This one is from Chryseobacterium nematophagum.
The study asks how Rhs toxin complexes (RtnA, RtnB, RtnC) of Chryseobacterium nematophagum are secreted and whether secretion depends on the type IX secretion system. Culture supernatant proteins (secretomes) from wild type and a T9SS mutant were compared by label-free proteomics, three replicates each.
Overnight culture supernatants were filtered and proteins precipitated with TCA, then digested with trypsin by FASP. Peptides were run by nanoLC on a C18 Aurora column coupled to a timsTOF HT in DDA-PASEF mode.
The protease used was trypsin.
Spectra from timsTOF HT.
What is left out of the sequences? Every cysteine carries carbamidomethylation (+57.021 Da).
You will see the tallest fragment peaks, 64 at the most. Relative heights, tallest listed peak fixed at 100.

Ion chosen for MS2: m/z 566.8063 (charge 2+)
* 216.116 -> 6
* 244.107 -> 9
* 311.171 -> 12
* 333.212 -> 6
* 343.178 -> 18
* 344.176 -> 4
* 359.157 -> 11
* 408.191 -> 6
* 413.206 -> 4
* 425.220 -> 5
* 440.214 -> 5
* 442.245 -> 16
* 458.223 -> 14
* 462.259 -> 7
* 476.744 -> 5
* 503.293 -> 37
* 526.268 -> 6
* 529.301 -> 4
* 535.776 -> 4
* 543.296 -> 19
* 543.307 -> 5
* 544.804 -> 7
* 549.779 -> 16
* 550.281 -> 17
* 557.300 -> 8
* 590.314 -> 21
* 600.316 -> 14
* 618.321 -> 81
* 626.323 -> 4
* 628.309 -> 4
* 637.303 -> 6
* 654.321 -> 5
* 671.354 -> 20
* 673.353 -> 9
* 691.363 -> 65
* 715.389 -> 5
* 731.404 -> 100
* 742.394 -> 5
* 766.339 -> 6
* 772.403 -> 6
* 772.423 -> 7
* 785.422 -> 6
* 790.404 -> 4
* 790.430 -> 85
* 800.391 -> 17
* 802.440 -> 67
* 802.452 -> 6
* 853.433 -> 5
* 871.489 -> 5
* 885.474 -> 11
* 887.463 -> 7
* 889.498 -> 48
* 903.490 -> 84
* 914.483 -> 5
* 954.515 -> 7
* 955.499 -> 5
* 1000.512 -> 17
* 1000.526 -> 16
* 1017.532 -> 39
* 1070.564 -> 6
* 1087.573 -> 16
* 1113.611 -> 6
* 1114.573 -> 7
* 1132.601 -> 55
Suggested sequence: no confident match
Neutral mass: 1131.598 Da